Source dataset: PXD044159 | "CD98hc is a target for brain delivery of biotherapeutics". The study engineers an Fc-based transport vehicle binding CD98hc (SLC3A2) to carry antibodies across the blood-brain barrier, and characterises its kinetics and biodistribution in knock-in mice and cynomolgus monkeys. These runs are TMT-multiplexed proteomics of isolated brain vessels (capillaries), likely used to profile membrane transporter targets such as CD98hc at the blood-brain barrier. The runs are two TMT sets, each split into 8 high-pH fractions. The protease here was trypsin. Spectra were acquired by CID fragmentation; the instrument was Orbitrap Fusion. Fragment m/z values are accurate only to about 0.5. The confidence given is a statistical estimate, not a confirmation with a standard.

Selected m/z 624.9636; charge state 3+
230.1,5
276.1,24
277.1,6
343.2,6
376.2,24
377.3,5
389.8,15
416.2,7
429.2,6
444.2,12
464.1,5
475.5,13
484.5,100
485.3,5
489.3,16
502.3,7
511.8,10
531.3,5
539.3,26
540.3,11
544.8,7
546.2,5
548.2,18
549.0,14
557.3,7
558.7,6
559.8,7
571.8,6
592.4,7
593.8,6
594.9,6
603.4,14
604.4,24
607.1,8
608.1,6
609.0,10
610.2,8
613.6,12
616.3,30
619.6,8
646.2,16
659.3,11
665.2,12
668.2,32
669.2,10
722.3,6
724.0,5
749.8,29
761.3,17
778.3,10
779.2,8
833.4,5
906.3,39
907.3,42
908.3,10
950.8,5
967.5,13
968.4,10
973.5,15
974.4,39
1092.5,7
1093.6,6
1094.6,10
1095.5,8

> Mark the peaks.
{"y1": 376.2, "y2": 539.3, "y6": 967.5, "y6++": 484.5, "y7++": 548.2, "b5": 665.2, "b6": 778.3, "b6++": 389.8, "b7": 906.3, "b8++": 502.3, "b9++": 559.8, "b10++": 603.4, "b11++ or y3": 668.2, "y1 13C": 377.3, "y2 13C": 540.3}

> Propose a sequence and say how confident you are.
HC(cam)FYGLQPDSEYK(tmt) (almost certain, 99%)

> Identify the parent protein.
Collagen alpha-1(XIV) chain (COL14A1, Q05707), residues 972 to 984.

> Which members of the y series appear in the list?
y1, y2, y6 and y7.

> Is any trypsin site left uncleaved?
None present.

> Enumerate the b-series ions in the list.
b5, b6, b7, b8, b9 and b10.